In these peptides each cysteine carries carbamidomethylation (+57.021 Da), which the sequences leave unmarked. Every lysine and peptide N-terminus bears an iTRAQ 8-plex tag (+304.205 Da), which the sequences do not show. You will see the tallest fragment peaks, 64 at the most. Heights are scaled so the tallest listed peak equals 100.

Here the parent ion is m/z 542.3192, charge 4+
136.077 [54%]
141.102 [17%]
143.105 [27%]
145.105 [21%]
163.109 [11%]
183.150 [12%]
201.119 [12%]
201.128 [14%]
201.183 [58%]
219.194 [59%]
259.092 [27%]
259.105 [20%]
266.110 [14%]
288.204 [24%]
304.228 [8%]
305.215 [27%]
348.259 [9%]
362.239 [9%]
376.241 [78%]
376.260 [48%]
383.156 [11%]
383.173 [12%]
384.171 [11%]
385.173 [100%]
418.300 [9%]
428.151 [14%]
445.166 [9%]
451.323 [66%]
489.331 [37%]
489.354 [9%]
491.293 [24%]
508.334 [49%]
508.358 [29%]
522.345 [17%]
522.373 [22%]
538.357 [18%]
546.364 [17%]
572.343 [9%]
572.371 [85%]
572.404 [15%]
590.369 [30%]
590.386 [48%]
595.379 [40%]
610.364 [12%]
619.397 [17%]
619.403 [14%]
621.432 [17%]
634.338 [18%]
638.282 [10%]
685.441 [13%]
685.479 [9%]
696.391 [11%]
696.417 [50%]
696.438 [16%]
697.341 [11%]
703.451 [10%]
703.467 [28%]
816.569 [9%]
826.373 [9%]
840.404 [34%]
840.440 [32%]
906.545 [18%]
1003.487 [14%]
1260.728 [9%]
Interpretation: AITILSENNPLTGSK, probability 99%
Modified residues: only the fixed ones; Elemental formula: C81[13C]14H164N24[15N]2O30; Error: -1.8 ppm; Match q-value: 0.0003; Neutral mass: 2165.248 Da
Identified fragments:
- whole tag, 305.215
- a(1), 348.259
- b(1), 376.260
- y(1), 451.323
- b(2), 489.331
- y(2), 538.357
- b(3)-H2O, 572.371
- b(3), 590.386
- y(3), 595.379
- b(4)-H2O, 685.441
- y(4), 696.417
- b(4), 703.467
- b(5), 816.569
- y(6), 906.545
- b(9), 1260.728

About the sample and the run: The sample was obtained from Arachis hypogaea. iTRAQ-labelled peptides pooled, fractionated by high-pH (pH 9.8) reversed-phase HPLC on a Prominence system, fractions analysed on a TripleTOF 5600. Experimental condition: run type: fraction series; material: shell; extract: high-pH reversed-phase peptide fraction; itraq channels: mixed treatment conditions. Enzymatic digestion was performed using trypsin. Instrument for these spectra: TripleTOF 5600.